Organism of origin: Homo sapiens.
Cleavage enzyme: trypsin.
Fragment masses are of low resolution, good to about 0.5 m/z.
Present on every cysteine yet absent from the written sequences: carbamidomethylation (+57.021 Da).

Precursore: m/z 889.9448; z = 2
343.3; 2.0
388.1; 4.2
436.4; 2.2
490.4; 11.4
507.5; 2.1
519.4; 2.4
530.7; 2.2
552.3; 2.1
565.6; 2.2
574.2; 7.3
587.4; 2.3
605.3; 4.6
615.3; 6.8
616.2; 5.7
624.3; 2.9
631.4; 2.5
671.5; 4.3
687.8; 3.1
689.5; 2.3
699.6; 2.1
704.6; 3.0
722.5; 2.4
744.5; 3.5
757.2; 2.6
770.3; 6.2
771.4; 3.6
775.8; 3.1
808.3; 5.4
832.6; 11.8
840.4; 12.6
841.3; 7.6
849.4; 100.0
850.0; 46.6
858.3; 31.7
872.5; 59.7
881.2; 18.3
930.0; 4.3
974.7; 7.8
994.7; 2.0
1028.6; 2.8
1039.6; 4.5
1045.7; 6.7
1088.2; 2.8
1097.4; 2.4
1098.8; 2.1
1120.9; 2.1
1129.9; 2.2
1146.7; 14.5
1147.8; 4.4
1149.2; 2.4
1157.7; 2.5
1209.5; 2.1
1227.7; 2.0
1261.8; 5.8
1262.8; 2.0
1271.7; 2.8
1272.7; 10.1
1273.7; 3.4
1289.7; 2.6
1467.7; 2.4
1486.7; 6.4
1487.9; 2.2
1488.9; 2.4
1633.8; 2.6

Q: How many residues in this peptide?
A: 16 amino acid residues.

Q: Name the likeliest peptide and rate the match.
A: QM[Oxidation]ELDTAAAKVDELTK 99%

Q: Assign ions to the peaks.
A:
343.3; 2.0 y3-H2O
388.1; 4.2 b3-NH3
436.4; 2.2 ?
490.4; 11.4 y4
507.5; 2.1 ?
519.4; 2.4 ?
530.7; 2.2 ?
552.3; 2.1 ?
565.6; 2.2 ?
574.2; 7.3 ?
587.4; 2.3 y5-H2O
605.3; 4.6 ?
615.3; 6.8 b5-H2O
616.2; 5.7 ?
624.3; 2.9 ?
631.4; 2.5 y12++
671.5; 4.3 ?
687.8; 3.1 ?
689.5; 2.3 ?
699.6; 2.1 ?
704.6; 3.0 y6
722.5; 2.4 ?
744.5; 3.5 ?
757.2; 2.6 ?
770.3; 6.2 ?
771.4; 3.6 ?
775.8; 3.1 ?
808.3; 5.4 ?
832.6; 11.8 y7
840.4; 12.6 ?
841.3; 7.6 ?
849.4; 100.0 ?
850.0; 46.6 ?
858.3; 31.7 ?
872.5; 59.7 ?
881.2; 18.3 parent-H2O++
930.0; 4.3 ?
974.7; 7.8 y9
994.7; 2.0 ?
1028.6; 2.8 y10-NH3
1039.6; 4.5 ?
1045.7; 6.7 y10
1088.2; 2.8 ?
1097.4; 2.4 ?
1098.8; 2.1 ?
1120.9; 2.1 ?
1129.9; 2.2 ?
1146.7; 14.5 y11
1147.8; 4.4 y11 M+1
1149.2; 2.4 ?
1157.7; 2.5 b11-NH3
1209.5; 2.1 ?
1227.7; 2.0 ?
1261.8; 5.8 y12
1262.8; 2.0 y12 M+1
1271.7; 2.8 b12-H2O
1272.7; 10.1 b12-NH3
1273.7; 3.4 b12-NH3 M+1
1289.7; 2.6 b12
1467.7; 2.4 ?
1486.7; 6.4 ?
1487.9; 2.2 ?
1488.9; 2.4 ?
1633.8; 2.6 ?

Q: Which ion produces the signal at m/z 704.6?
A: The identity of the m/z 704.6 peak is y6: the last 6 residues (VDELTK), charge 1+.

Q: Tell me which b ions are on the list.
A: b12.